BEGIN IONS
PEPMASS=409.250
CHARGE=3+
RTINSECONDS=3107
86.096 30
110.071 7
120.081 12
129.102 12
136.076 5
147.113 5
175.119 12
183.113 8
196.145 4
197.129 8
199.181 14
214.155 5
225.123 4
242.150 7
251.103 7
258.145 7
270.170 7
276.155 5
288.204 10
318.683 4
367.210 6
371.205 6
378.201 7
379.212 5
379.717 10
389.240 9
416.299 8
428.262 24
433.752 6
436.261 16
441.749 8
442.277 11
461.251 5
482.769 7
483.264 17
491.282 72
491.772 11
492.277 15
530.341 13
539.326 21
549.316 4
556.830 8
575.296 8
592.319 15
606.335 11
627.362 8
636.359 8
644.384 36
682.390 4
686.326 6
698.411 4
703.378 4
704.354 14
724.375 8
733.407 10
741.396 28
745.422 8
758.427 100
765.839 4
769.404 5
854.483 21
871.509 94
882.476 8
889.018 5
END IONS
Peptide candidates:
1. ILQLNNNKIR	high
Modified residues: none; Molecular formula: C53H96N18O15; Calculated monoisotopic mass: 1224.7303 Da; Explained intensity: 50%; Source protein: Chondroadherin (Chad, O55226); Residues: 150-159; Peptide ends: one end was not made by the enzyme
Peak annotations:
mz,ion
175.12,y1
288.20,y2
416.30,y3
530.34,y4
644.38,y5
758.43,y6
379.72,y6²⁺
871.51,y7
436.26,y7²⁺
556.83,y9²⁺
627.36,y5-NH3
741.40,y6-NH3
371.21,y6-NH3²⁺
854.48,y7-NH3
491.77,y8-NH3²⁺
199.18,a2
214.16,int LQ-CO
242.15,int LQ
86.10,immonium L/I

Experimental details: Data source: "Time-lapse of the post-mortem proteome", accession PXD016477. The sample under study is from Mus musculus. Sample conditions: strain: CBB6F1; material: mandible (dentary); genotype: wild type; treatment: post-mortem at 21 °C; time: 24 h post-mortem. For digestion, trypsin was used. MS/MS acquired on Q Exactive.